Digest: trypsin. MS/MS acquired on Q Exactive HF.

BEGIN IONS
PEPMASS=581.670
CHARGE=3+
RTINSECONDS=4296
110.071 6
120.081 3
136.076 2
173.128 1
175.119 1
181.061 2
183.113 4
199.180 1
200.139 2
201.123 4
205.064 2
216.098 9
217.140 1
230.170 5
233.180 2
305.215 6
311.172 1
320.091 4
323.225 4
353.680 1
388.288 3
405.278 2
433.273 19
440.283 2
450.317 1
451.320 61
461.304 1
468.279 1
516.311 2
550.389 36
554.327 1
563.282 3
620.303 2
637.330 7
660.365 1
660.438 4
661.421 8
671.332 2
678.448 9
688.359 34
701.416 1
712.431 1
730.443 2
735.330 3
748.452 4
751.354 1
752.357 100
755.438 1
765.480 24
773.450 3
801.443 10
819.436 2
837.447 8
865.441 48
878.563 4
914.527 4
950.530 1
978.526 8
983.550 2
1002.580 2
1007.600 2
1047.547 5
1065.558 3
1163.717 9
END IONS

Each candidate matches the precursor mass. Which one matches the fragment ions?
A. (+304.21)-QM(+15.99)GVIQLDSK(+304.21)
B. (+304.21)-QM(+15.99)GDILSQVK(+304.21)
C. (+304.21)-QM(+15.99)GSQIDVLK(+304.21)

Answer: B, (+304.21)-QM(+15.99)GDILSQVK(+304.21). b and y ions matched to peaks: 5 for A, 11 for B and 4 for C.

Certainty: very strong, 99%
Annotation: 173.128 (internal LS-CO), 183.113 (internal LS-H2O), 201.123 (internal LS), 205.064 (internal M(+15.99)G), 216.098 (internal SQ), 305.215 (cleaved tag), 320.091 (internal M(+15.99)GD), 405.278 (a1), 433.273 (b1), 451.320 (y1), 516.311 (b2-CH4SO), 550.389 (y2), 563.282 (b2-NH3), 620.303 (b3-NH3), 637.330 (b3), 660.438 (y3-H2O), 661.421 (y3-NH3), 678.448 (y3), 688.359 (b4-CH4SO), 735.330 (b4-NH3), 748.452 (y4-NH3), 752.357 (b4), 765.480 (y4), 801.443 (b5-CH4SO), 837.447 (a5), 865.441 (b5), 878.563 (y5), 914.527 (b6-CH4SO), 950.530 (a6), 978.526 (b6), 1047.547 (b7-H2O), 1065.558 (b7)